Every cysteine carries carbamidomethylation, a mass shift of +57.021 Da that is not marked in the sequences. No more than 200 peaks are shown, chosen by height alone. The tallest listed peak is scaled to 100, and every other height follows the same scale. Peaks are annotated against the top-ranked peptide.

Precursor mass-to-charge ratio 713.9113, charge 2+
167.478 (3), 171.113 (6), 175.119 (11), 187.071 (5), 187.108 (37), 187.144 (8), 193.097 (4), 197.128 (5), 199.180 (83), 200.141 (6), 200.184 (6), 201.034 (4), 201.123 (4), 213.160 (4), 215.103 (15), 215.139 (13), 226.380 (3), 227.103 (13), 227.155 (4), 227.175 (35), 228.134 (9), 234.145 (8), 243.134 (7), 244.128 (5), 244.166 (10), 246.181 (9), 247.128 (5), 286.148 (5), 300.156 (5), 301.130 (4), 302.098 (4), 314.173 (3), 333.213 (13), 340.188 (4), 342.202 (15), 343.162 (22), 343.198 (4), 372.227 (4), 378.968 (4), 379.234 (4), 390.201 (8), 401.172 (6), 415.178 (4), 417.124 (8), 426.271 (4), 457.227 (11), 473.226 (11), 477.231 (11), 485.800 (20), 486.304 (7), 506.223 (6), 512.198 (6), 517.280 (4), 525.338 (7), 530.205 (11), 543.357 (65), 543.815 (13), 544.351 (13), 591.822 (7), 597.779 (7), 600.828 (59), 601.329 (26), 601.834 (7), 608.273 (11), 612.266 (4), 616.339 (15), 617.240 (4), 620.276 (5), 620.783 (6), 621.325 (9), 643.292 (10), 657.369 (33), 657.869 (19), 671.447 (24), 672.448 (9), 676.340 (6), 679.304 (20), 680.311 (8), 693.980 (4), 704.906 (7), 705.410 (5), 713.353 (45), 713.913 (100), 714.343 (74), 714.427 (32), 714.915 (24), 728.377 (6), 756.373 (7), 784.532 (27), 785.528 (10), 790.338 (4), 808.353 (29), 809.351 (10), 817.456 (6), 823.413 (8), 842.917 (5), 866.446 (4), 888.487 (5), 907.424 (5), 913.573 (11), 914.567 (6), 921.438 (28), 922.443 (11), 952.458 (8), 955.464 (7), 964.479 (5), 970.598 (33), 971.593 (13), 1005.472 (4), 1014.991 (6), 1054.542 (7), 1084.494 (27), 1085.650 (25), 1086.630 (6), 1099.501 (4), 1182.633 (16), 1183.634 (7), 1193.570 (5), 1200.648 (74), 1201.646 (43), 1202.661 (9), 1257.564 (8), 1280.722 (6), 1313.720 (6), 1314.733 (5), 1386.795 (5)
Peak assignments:
187.071 internal GE
187.108 internal SV
199.180 a2
200.184 a2 isotope
201.123 internal LS
215.139 internal EL-CO
227.175 b2
243.134 internal EL
246.181 y2
300.156 internal GEL
302.098 internal N[Deamidated]GE
333.213 y3
342.202 b3
417.124 internal DN[Deamidated]GE
426.271 internal KPLS
457.227 b4
485.800 y9++
486.304 y9++ isotope
525.338 y5-H2O
591.822 y11-H2O++
600.828 y11++
601.329 y11++ isotope
601.834 y11++ 2nd isotope
643.292 b6
657.369 y12++
657.869 y12++ isotope
671.447 y6
672.448 y6 isotope
704.906 parent-H2O++
705.410 parent-H2O++ isotope
713.913 parent++
756.373 b7
784.532 y7
913.573 y8
970.598 y9
971.593 y9 isotope
1182.633 y11-H2O
1183.634 y11-H2O isotope
1200.648 y11
1201.646 y11 isotope
1280.722 b12
1313.720 y12
1314.733 y12 isotope
Peptide call: LLDN[Deamidated]GELKPLSVK (prob. 0.99)
PTMs: deamidation on N4
Molecular formula: C64H111N15O21
Share of listed intensity explained: 49%
Bonds covered: 10 of 12
Neutral mass: 1425.808 Da

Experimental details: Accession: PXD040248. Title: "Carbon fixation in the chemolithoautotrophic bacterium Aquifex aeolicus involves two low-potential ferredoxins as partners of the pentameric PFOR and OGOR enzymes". Origin (species): Aquifex aeolicus. Cells lysed, total soluble and membrane proteins solubilised in 5% SDS, trypsin digested on S-Trap micro columns; nano-LC C18 (EASY-spray) on Q Exactive Plus, top-10 data-dependent acquisition, Proteome Discoverer/Sequest search. Conditions of this sample: strain: VF5; material: cells; medium: SME mineral medium with thiosulfate under H2/CO2; time: late exponential phase; extract: total protein extract (5% SDS), S-Trap digestion. Proteolysis was carried out with trypsin. Ions fragmented via HCD.